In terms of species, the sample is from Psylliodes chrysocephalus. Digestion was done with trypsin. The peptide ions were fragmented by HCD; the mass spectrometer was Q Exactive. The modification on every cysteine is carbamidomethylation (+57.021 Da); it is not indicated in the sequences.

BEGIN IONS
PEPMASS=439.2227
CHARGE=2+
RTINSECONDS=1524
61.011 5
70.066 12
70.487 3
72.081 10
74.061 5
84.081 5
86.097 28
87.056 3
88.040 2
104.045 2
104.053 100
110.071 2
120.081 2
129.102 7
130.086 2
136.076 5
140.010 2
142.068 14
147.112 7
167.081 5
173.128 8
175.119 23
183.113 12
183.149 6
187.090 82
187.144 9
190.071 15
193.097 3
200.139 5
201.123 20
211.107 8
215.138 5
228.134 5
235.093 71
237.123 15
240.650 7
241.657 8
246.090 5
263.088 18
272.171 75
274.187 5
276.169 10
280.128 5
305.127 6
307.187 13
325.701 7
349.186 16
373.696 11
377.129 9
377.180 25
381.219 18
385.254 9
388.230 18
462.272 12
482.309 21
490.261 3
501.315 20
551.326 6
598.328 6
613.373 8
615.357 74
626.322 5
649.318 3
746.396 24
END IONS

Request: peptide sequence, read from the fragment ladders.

The 2+ precursor at m/z 439.2227 corresponds to a neutral mass of 876.431 Da.

The y-ion series, read from the C-terminus, with a start of 19.018 (water plus a proton):
y1 175.119: +156.101 = R
y2 274.187: +99.068 = V
y3 388.230: +114.043 = N
y4 501.315: +113.085 = L/I
y5 615.357: +114.042 = N
y6 746.396: +131.039 = M
End of the y ladder to MH+: 131.04 = M

Take a proton (1.007) as the start and read the b series from the N-terminus:
b2 263.088: +262.081 = possibly D + F, or D + M(+15.99), or M + M
b3 377.129: +114.041 = N

Peptide match MMNINVR; calc. mass 876.431 Da. The mass differences alone cannot distinguish L from I.

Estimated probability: 99%
Ion assignments:
72.081 → imm V
86.097 → imm L/I
87.056 → imm N
104.053 → imm M
175.119 → y1
200.139 → int NI-CO
228.134 → int NI
235.093 → a2
246.090 → int MN
263.088 → b2
274.187 → y2
377.129 → b3
388.230 → y3
501.315 → y4
598.328 → y5-NH3
615.357 → y5
746.396 → y6